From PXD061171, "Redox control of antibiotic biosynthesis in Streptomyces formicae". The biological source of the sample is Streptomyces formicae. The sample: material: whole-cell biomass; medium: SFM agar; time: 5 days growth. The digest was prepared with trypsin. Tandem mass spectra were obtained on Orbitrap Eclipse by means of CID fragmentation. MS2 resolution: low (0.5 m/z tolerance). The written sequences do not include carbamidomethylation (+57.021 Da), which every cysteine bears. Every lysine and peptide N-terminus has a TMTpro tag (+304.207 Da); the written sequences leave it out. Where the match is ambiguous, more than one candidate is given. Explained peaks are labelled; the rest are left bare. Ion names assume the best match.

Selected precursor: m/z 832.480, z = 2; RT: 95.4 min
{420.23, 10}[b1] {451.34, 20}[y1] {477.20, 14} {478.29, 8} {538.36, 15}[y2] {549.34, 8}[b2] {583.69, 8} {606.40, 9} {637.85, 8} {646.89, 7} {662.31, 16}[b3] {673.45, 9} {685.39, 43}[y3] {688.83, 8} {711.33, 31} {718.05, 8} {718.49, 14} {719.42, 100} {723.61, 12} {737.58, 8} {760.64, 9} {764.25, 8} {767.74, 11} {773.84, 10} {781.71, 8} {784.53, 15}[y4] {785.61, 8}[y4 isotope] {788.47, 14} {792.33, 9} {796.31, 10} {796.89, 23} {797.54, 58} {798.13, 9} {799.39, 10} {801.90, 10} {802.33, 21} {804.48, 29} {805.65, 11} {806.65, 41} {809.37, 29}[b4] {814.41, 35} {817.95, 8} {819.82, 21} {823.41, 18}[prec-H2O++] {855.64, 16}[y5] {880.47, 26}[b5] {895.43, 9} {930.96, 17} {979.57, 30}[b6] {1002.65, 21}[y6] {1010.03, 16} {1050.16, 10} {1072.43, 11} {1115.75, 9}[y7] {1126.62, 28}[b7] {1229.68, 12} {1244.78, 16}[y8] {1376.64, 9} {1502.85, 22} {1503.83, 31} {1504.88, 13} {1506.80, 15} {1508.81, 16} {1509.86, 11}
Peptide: DELFAVFSK
Probability: 0.99
Next best: none
Modifications: only the fixed ones
Intensity explained: 29%
Backbone bonds with an ion: 8 of 8
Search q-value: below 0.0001
Protein match: Tail specific protease domain-containing protein (KY5_6575, A0A291QJG1)
Protein positions: 167-175
Protein's organism: Streptomyces formicae